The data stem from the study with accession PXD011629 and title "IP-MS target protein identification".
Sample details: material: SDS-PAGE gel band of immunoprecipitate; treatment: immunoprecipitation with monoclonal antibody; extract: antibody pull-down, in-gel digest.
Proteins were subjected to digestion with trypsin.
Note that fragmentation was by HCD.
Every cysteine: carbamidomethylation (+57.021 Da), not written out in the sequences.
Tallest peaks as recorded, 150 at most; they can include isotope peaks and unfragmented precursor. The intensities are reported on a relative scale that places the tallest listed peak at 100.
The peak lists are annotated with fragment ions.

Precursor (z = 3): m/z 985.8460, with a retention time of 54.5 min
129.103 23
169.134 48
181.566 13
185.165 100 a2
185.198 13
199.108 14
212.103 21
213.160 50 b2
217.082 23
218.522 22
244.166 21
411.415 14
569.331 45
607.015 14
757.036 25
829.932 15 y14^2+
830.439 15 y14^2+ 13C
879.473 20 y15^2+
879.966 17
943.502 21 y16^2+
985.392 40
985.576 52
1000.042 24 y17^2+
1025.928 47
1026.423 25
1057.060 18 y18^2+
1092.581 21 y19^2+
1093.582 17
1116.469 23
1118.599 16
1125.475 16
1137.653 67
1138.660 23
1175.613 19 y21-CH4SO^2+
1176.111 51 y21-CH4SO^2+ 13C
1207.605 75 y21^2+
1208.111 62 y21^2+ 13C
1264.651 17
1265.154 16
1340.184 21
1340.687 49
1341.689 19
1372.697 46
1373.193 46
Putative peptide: LVSELDDANLQVENVRDQALILM[+15.9949]NAR
Confidence: high, 90%
Close rivals: none
Modifications: oxidation on M23 | Calculated mass: 2954.5131 Da | Mass error: +1.0 ppm | Intensity explained: 37% | Bond coverage: 8 of 25 | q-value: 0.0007 | Source protein: Utrophin (UTRN, P46939) | Residues: 1693-1718 | Protein's organism: Homo sapiens | Measured neutral mass: 2954.516 Da | Order taken from the database: L1-V2, S3-L5, E13-R26